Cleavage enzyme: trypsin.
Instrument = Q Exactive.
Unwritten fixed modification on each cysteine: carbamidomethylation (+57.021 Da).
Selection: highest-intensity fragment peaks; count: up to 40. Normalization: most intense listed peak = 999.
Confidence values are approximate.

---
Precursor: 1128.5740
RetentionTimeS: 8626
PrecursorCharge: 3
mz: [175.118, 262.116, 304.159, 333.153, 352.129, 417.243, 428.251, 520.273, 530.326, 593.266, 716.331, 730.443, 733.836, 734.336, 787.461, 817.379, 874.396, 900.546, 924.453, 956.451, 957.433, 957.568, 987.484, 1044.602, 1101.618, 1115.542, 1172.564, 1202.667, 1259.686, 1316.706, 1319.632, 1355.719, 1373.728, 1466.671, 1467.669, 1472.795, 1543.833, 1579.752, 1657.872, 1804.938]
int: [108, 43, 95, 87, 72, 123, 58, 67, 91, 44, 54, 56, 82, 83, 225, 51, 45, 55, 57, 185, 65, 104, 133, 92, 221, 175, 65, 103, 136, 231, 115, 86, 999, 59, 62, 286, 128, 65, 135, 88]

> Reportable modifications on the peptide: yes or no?
Yes - oxidation on M13.

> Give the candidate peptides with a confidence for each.
KLVDNCTGLQGFM(+15.99)VFNAVGGGTGSGLGSLLLER
Assignment confidence: very high
Could also be: none

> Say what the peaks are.
175.118 -> y(1) | 304.159 -> y(2) | 417.243 -> y(3) | 530.326 -> y(4) | 730.443 -> y(6) | 787.461 -> y(7) | 900.546 -> y(8) | 957.568 -> y(9) | 1044.602 -> y(10) | 1101.618 -> y(11) | 1202.667 -> y(12) | 1259.686 -> y(13) | 1316.706 -> y(14) | 1373.728 -> y(15) | 1472.795 -> y(16) | 1543.833 -> y(17) | 1657.872 -> y(18) | 1804.938 -> y(19) | 1579.752 -> b(14) | 956.451 -> b(17)++ | 1355.719 -> y(15)-H2O | 262.116 -> int(FN) | 333.153 -> int(QGF) | 352.129 -> int(GFM(+15.99))

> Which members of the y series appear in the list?
y1, y2, y3, y4, y6, y7, y8, y9, y10, y11, y12, y13, y14, y15, y16, y17, y18 and y19.

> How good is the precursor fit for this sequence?
The error is -0.3 ppm relative to the theoretical m/z of 1128.5744.

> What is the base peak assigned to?
m/z: 1373.728 | Ion: y(15) | Description: the last 15 residues (GGGTGSGLGSLLLER), charge 1+